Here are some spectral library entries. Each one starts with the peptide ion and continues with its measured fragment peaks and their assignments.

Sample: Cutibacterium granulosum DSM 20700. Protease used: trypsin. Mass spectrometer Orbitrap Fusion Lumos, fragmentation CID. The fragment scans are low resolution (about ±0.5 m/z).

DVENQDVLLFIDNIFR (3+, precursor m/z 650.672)
-----
187.09 | 4 [a2]
215.13 | 9 [b2]
233.17 | 7
261.18 | 5
322.21 | 56 [y2]
323.18 | 9
344.19 | 5 [b3]
376.22 | 4
389.41 | 8 [y6^2]
435.31 | 14 [y3]
454.23 | 5
457.39 | 14 [b8^2]
462.92 | 26 [y7^2]
490.37 | 4
513.97 | 28 [b9^2]
519.47 | 16 [y8^2]
549.38 | 28 [y4]
550.41 | 6 [y4 13C]
575.99 | 8 [y9^2]
578.94 | 4
586.37 | 10 [b5]
587.49 | 54 [b10^2]
588.38 | 6
603.37 | 8
664.44 | 100 [y5]
665.39 | 26 [y5 13C]
683.24 | 4
701.35 | 6 [b6]
716.44 | 5
758.57 | 8 [b13^2]
760.48 | 7 [y6-NH3]
777.51 | 77 [y6]
778.49 | 22 [y6 13C]
783.37 | 10 [b7-NH3]
800.37 | 20 [b7]
801.28 | 12 [b7 13C]
804.26 | 6 [y13^2]
812.49 | 6
815.19 | 66 [b14^2]
816.07 | 13
859.79 | 11
860.62 | 6
868.78 | 38 [y14^2]
869.61 | 6
888.76 | 16 [b15^2]
889.64 | 4
895.51 | 4 [b8-H2O]
896.46 | 11 [b8-NH3]
897.45 | 5 [b8-NH3 13C]
907.50 | 8 [y7-NH3]
913.49 | 50 [b8]
914.45 | 20 [b8 13C]
924.58 | 63 [y7]
925.58 | 27 [y7 13C]
926.60 | 4
1009.58 | 8 [b9-NH3]
1026.60 | 58 [b9]
1027.60 | 23 [b9 13C]
1028.56 | 5
1037.63 | 10 [y8]
1038.66 | 4 [y8 13C]
1173.67 | 28 [b10]
1174.68 | 15 [b10 13C]
1175.66 | 4
-----
Certainty: almost certain

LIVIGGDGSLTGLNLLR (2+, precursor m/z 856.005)
-----
326.23 | 33 [b3]
432.22 | 22
496.40 | 38 [b5]
515.30 | 56 [y4]
524.20 | 21
525.33 | 16
628.36 | 21 [y5]
629.24 | 15
659.37 | 29
660.30 | 31
668.32 | 22 [b7]
671.60 | 27
676.71 | 19
685.47 | 100 [y6]
686.41 | 27 [y6 13C]
693.83 | 66 [y14^2]
700.20 | 19
743.46 | 26
767.09 | 18
784.57 | 20
786.57 | 88 [y7]
787.49 | 31 [y7 13C]
792.49 | 15
796.44 | 35
807.43 | 15
812.40 | 21 [b9]
813.58 | 85
814.36 | 24
816.46 | 17
839.54 | 55
846.75 | 27
847.58 | 36
882.33 | 20
899.50 | 88 [y8]
900.60 | 24 [y8 13C]
904.44 | 42
905.58 | 21
907.56 | 22 [b10-H2O]
908.51 | 22
920.63 | 17
925.51 | 19 [b10]
926.66 | 21
963.63 | 15
987.91 | 24
991.37 | 18
1013.26 | 36
1026.61 | 28 [b11]
1044.70 | 38
1052.39 | 18
1054.05 | 24
1084.57 | 34
1088.47 | 18
1154.67 | 25
1170.09 | 23
1196.74 | 17 [b13]
1215.76 | 42 [y12]
1216.73 | 22 [y12 13C]
1241.76 | 20
1270.52 | 18
1272.71 | 71 [y13]
1273.90 | 63 [y13 13C]
1338.92 | 20
1351.73 | 22
1385.88 | 33 [y14]
-----
Certainty: highly likely

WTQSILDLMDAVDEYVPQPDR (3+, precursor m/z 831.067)
-----
306.91 | 6 [y5^2]
387.20 | 16 [y3]
388.21 | 3
408.11 | 3
437.79 | 2
479.24 | 2
507.32 | 3
515.23 | 2 [y4]
530.16 | 3
534.30 | 2
575.27 | 3
599.28 | 3 [b5-NH3]
612.35 | 100 [y5]
613.32 | 31 [y5 13C]
614.30 | 5
616.35 | 4 [b5]
677.03 | 2
687.72 | 3
690.37 | 3
693.34 | 3
694.57 | 2
711.44 | 18 [y6]
712.40 | 6
729.36 | 4 [b6]
782.19 | 2
789.62 | 9
790.52 | 2
792.32 | 2
793.57 | 3
796.32 | 2
810.47 | 3
813.25 | 3
845.42 | 2
861.47 | 3
862.66 | 2
874.58 | 9 [y7]
875.58 | 4 [y7 13C]
877.09 | 3
891.26 | 14 [b15^2]
891.96 | 3
902.83 | 3
922.84 | 3
923.56 | 6
940.72 | 18 [b16^2]
941.63 | 9
957.62 | 7 [b8]
958.57 | 3 [b8 13C]
1003.60 | 3 [y8]
1004.61 | 3
1088.61 | 8 [b9]
1089.64 | 3 [b9 13C]
1118.56 | 5 [y9]
1119.63 | 4 [y9 13C]
1151.66 | 2
1274.73 | 4 [b11]
1275.69 | 2 [b11 13C]
1373.78 | 7 [b12]
1374.90 | 7 [b12 13C]
1375.75 | 2
1617.79 | 2 [b14]
1618.72 | 3 [b14 13C]
1780.91 | 2 [b15]
1879.99 | 5 [b16]
1881.06 | 7 [b16 13C]
-----
Certainty: almost certain

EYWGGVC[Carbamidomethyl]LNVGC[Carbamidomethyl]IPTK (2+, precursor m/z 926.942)
-----
345.20 | 64 [y3]
345.91 | 10
383.25 | 8
430.31 | 38
431.20 | 9
436.18 | 12
512.41 | 9
575.23 | 30 [b5-H2O]
609.16 | 8
618.36 | 9 [y5]
646.38 | 8
657.42 | 9 [y6-H2O]
664.40 | 10 [a6]
665.36 | 14
674.45 | 13
675.46 | 64 [y6]
676.39 | 13 [y6 13C]
692.30 | 23 [b6]
699.89 | 8
722.14 | 9
752.52 | 14
754.41 | 9
771.55 | 14
774.58 | 24 [y7]
779.54 | 8
781.12 | 26 [y14^2]
785.82 | 9
820.22 | 18
828.77 | 16
834.53 | 11
842.95 | 9
851.91 | 11
869.81 | 35
878.42 | 22
879.13 | 11
888.56 | 32 [y8]
889.41 | 10 [y8 13C]
891.55 | 9
908.64 | 14
909.52 | 8
917.79 | 10
947.45 | 9 [b8-H2O]
1001.55 | 24 [y9]
1024.57 | 18
1025.59 | 9
1053.12 | 10
1143.54 | 10
1160.63 | 34 [b10-H2O]
1161.62 | 100 [y10]
1162.68 | 35 [y10 13C]
1175.89 | 14
1178.55 | 17 [b10]
1179.67 | 24
1198.12 | 11
1199.46 | 12
1238.61 | 13
1239.68 | 16
1260.80 | 16 [y11]
1317.80 | 13 [y12]
1375.07 | 25
1375.90 | 14
1400.64 | 10
1508.72 | 45 [b13]
1509.82 | 22 [b13 13C]
-----
Certainty: almost certain